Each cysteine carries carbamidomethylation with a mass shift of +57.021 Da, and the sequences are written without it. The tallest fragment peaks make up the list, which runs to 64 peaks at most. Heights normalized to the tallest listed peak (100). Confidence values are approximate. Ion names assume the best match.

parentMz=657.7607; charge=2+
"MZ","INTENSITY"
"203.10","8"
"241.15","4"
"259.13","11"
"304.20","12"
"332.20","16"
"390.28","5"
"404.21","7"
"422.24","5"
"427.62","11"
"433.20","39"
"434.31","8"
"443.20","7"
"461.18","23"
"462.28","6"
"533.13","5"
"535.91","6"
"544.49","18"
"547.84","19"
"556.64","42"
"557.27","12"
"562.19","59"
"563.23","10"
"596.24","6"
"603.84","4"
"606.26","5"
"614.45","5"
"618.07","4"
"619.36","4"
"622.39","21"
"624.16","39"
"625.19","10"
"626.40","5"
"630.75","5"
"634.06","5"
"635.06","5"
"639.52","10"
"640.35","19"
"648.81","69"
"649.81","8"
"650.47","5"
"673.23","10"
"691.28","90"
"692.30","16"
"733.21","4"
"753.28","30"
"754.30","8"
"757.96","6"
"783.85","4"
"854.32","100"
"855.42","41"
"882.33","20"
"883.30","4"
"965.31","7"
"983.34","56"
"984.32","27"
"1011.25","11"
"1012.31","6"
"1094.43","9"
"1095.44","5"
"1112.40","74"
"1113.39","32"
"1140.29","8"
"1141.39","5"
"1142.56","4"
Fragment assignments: y(6) = 854.32; y(5) = 691.28; y(8) = 1112.40; p-H2O^2 = 648.81; y(4) = 562.19; y(7) = 983.34; y(8)^2 = 556.64; y(6) 13C = 855.42; b(5) = 624.16; y(3) = 433.20; y(8) 13C = 1113.39; b(6) = 753.28; y(7) 13C = 984.32; b(4) = 461.18; y(9)^2 = 622.39; b(7) = 882.33; y(8)-H2O^2 = 547.84; y(5) 13C = 692.30; b(3) = 332.20; y(2) = 304.20; y(6)^2 = 427.62; b(8) = 1011.25; y(4) 13C = 563.23; b(5) 13C = 625.19; y(5)-H2O = 673.23; y(8)-H2O = 1094.43; y(3) 13C = 434.31; b(2) = 203.10; b(6) 13C = 754.30; b(9) = 1140.29; y(7)-H2O = 965.31; b(4)-H2O = 443.20; b(8) 13C = 1012.31; a(5) = 596.24; b(4) 13C = 462.28; b(5)-H2O = 606.26; b(9) 13C = 1141.39; b(7) 13C = 883.30
Ranked matches: {"AMEEYEEEER": "99%"}
Modified residues: none
Monoisotopic mass: 1313.5082 Da
Precursor mass error: -1.0 ppm
Intensity explained: 85%
Cleavages seen: 9 of 9
Precursor neutral mass: 1313.507 Da
Order taken from the database: none

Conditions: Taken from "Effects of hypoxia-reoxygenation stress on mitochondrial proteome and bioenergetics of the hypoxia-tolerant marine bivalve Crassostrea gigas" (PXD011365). Taxon: Magallana gigas. The sample: material: gill mitochondria; extract: phosphoprotein-enriched mitochondrial proteins. The protein sample was treated with trypsin for digestion. Fragment masses are of low resolution, good to about 0.5 m/z.